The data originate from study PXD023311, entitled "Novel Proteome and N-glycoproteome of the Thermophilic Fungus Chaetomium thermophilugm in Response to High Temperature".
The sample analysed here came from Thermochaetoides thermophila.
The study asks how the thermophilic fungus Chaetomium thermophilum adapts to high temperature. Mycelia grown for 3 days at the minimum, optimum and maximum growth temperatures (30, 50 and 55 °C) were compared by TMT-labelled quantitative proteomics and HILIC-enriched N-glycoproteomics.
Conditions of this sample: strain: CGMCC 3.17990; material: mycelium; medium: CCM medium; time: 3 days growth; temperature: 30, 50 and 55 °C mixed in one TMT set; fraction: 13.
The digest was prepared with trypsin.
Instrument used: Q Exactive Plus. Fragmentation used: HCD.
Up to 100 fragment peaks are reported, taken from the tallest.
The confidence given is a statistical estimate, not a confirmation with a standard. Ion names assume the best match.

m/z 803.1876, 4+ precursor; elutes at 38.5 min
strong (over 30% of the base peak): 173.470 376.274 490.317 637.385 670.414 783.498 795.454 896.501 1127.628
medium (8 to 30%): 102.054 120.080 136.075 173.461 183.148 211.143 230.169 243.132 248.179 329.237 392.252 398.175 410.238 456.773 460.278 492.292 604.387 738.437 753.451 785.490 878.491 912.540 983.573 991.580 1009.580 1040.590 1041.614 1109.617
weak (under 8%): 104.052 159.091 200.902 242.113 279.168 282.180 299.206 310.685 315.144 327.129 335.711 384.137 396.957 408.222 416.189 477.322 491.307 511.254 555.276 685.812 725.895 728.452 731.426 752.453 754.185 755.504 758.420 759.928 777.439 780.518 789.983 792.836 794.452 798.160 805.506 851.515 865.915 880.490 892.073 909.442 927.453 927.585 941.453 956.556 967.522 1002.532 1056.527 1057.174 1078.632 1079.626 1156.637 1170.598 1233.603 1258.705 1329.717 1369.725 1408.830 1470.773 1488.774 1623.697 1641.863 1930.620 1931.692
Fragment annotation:
670.414 → b4
795.454 → y5
490.317 → y2
376.274 → y1
896.501 → y6
783.498 → b5
1127.628 → b9
637.385 → y3
120.080 → immonium F
230.169 → whole tag
460.278 → b2
912.540 → b6
738.437 → y4
410.238 → PLAQ internal
1009.580 → y7
878.491 → y6-H2O
211.143 → PL internal
983.573 → b7
1109.617 → b9-H2O
1040.590 → b8
183.148 → PL-CO internal
243.132 → IE internal
102.054 → immonium E
991.580 → y7-H2O
329.237 → b1
159.091 → immonium W
282.180 → PLA internal
1470.773 → y11-NH3
755.504 → a5
777.439 → y5-H2O
315.144 → QW internal
310.685 → y3-NH3^2
104.052 → immonium M
242.113 → GSP internal
416.189 → QWT internal
1369.725 → y10-NH3
Peptide: [TMT6plex]-VMPLIEAGSPLAQWTETFLTGTFNK[TMT6plex] (prob. 0.99)
Modified residues: a TMT 6/10/11-plex tag on the N-terminus and a TMT 6/10/11-plex tag on K25
Calculated mass: 3208.7248 Da
Mass error: -1.1 ppm
Share of listed intensity explained: 60%
Cleavages seen: 15 of 24
Protein match: Inosine/uridine-preferring nucleoside hydrolase domain-containing protein (CTHT_0060110, G0SEY2)
Residues: 285-309
Species: Chaetomium thermophilum
Residues whose order the peaks leave open: P3-L4, P10-F18